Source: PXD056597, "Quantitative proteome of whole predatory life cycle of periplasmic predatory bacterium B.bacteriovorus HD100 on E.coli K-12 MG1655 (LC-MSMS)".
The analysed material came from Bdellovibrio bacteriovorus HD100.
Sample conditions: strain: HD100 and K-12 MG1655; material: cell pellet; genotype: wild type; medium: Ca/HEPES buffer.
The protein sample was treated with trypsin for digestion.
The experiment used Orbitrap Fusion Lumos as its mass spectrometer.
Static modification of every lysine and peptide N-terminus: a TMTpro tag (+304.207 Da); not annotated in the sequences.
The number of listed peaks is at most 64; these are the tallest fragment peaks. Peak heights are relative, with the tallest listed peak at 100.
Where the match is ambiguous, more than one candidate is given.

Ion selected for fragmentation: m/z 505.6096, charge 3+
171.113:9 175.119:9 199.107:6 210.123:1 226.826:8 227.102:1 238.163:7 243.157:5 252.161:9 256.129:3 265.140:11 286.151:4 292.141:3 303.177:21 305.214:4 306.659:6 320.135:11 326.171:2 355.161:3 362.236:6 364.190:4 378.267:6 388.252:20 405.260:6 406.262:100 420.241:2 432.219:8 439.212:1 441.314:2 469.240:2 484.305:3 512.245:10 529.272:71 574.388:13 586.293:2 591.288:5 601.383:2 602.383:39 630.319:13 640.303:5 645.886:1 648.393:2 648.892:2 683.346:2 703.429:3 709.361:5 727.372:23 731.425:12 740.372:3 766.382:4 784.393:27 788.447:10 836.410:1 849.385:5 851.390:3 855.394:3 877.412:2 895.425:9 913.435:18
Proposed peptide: TPVEGPTPEQR
Probability correct: 0.99
Chemical formula: C59[13C]7H108N16[15N]2O22
Theoretical neutral mass: 1513.8061 Da
Mass error: +0.6 ppm
Intensity explained: 78%
Bonds covered: 9 of 10
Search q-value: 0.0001
Taxon: Bdellovibrio bacteriovorus
Observed mass: 1513.807 Da
Order taken from the database: P2-V3
Matched peaks:
m/z 171.113: int PT-CO
m/z 175.119: y(1)
m/z 199.107: int PT
m/z 227.102: int PE
m/z 256.129: int GPT
m/z 265.140: y(4)++
m/z 286.151: y(2)-NH3
m/z 303.177: y(2)
m/z 305.214: tag ion
m/z 306.659: y(5)-H2O++
m/z 326.171: int PVE
m/z 355.161: int PEQ
m/z 364.190: y(6)++
m/z 378.267: a(1)
m/z 406.262: b(1)
m/z 432.219: y(3)
m/z 512.245: y(4)-NH3
m/z 529.272: y(4)
m/z 574.388: a(3)
m/z 602.383: b(3)
m/z 630.319: y(5)
m/z 703.429: a(4)
m/z 709.361: y(6)-H2O
m/z 727.372: y(6)
m/z 731.425: b(4)
m/z 766.382: y(7)-H2O
m/z 784.393: y(7)
m/z 788.447: b(5)
m/z 895.425: y(8)-H2O
m/z 913.435: y(8)